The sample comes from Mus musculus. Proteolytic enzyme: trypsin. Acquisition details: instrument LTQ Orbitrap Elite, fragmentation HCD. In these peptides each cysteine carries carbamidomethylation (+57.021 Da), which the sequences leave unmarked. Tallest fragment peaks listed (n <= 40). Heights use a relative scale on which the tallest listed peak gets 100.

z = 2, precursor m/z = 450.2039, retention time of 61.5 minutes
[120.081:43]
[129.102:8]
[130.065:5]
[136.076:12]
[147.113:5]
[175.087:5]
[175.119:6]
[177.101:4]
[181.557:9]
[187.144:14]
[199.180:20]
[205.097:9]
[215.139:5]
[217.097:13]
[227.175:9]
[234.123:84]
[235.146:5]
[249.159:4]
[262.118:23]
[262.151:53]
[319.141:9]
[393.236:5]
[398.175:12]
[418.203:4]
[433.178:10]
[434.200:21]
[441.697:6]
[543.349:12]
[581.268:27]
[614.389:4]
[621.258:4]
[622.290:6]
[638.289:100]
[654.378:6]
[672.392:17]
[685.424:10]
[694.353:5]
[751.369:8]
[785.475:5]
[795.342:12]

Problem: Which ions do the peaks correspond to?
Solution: y1 = 175.119, y2 = 262.151, y4 = 434.200, y5 = 581.268, y6 = 638.289, b2 = 262.118, b3 = 319.141, y6-NH3 = 621.258, a2 = 234.123, internal FG-CO = 177.101, internal FG = 205.097, imm(F) = 120.081

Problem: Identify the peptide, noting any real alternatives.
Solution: NFGFGDSR - 0.98